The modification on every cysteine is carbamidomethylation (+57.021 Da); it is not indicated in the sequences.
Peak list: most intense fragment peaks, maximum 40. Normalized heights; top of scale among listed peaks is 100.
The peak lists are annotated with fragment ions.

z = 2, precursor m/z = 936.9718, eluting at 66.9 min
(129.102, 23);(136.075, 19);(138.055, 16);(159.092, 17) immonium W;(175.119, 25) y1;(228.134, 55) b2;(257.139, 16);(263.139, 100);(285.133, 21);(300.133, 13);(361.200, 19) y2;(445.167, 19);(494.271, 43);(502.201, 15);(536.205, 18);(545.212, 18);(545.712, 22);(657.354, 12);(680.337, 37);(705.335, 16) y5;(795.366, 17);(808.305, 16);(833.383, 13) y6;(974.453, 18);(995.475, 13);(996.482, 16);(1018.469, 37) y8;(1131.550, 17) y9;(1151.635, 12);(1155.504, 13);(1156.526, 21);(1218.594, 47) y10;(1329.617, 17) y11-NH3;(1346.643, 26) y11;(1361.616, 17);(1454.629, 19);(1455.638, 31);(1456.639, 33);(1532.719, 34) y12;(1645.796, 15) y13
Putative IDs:
1. VQIWQSLGQQSQEWR 99%
Mods: none
Calculated monoisotopic mass: 1871.9278 Da
Source protein: Membrane spanning 4-domains A14 (MS4A14, A0AC11BYQ7)

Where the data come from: Taxonomy: Ovis aries. The sample: strain: hair sheep. The proteins were cleaved with trypsin. Measurements were performed with Q Exactive Plus as the instrument.